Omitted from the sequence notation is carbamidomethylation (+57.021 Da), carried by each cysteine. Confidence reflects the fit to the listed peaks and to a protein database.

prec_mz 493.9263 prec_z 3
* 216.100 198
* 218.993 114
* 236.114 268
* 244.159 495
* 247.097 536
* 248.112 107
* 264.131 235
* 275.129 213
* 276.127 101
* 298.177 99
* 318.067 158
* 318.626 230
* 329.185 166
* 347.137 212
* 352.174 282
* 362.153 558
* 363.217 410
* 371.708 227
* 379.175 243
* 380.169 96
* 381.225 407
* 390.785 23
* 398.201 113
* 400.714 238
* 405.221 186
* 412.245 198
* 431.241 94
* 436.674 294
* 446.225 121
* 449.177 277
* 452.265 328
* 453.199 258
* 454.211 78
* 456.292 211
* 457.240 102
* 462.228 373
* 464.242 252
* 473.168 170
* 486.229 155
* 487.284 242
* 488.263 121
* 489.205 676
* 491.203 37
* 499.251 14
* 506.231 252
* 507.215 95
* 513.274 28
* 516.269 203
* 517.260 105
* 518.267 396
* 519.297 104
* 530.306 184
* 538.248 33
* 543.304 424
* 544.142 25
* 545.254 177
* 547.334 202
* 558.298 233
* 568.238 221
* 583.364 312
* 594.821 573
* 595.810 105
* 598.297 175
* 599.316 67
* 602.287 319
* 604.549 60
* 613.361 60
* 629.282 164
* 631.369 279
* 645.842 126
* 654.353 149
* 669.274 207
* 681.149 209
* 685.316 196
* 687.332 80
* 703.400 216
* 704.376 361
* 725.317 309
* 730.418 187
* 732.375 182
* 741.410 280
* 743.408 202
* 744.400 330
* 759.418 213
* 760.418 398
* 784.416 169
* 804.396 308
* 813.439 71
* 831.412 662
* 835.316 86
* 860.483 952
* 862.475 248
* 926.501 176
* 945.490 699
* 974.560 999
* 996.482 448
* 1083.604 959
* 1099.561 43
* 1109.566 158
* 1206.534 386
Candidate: QYSQLTQIHHPK 98%
Elemental formula: C66H102N20O19 | Monoisotopic mass: 1478.7630 Da | Error: -4.0 ppm | Cleavages seen: 6 of 11 | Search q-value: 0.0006 | Neutral mass: 1478.757 Da
Ions assigned: a2 264.13, internal SQL 329.19, y3-H2O 363.22, y6-NH3^2+ 371.71, y3 381.23, y8^2+ 487.28, b4-H2O 489.21, b4 507.22, internal QIHH 516.27, y10^2+ 594.82, b5-H2O 602.29, y5 631.37, y6 759.42, b7-H2O 831.41, y7 860.48, y9-H2O 1083.60, b9 1099.56

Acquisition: Source species: Flavobacterium johnsoniae. The sample was digested using trypsin. MS/MS acquired on timsTOF Pro.